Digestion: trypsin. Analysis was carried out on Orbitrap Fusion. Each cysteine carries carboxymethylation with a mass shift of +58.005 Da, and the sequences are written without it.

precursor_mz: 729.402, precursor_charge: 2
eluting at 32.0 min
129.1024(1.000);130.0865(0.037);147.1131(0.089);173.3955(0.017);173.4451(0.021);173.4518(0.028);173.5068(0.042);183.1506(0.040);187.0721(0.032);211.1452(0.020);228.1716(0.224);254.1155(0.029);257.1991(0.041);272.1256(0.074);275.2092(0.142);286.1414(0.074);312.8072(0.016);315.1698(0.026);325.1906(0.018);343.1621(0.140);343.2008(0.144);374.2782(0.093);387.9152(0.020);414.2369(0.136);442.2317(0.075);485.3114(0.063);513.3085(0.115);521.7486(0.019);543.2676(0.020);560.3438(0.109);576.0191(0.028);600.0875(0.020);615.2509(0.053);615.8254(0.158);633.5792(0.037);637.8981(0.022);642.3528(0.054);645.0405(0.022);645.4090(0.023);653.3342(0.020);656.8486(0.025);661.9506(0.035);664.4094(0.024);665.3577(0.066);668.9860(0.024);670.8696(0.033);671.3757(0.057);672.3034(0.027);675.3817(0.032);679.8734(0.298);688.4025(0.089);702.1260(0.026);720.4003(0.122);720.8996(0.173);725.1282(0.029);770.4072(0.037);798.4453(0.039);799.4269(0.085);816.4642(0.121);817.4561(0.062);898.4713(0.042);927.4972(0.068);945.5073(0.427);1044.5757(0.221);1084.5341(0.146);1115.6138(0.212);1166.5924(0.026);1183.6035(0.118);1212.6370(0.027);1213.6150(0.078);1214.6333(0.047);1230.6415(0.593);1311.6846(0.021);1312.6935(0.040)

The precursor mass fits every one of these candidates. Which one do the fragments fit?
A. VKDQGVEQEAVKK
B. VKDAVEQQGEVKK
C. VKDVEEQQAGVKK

Answer: B, VKDAVEQQGEVKK.

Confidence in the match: 99%
Peak identities: y1-18 (129.1024), y1-17 (130.0865), y1 (147.1131), int. DA (187.0721), b2-17 (211.1452), b2 (228.1716), y2-18 (257.1991), y2 (275.2092), int. DAV (286.1414), int. KDA (315.1698), b3-18 (325.1906), b3 (343.2008), y3 (374.2782), b4 (414.2369), y4-18 (485.3114), b5 (513.3085), y5 (560.3438), y11(2+) (615.8254), b6 (642.3528), y12-18(2+) (670.8696), y6-17 (671.3757), y12(2+) (679.8734), y6 (688.4025), parent-18(2+) (720.4003), parent-17(2+) (720.8996), b7 (770.4072), y7-18 (798.4453), y7 (816.4642), b8 (898.4713), y8-18 (927.4972), y8 (945.5073), y9 (1044.5757), b10 (1084.5341), y10 (1115.6138), b11 (1183.6035), y11-18 (1212.6370), y11-17 (1213.6150), y11 (1230.6415)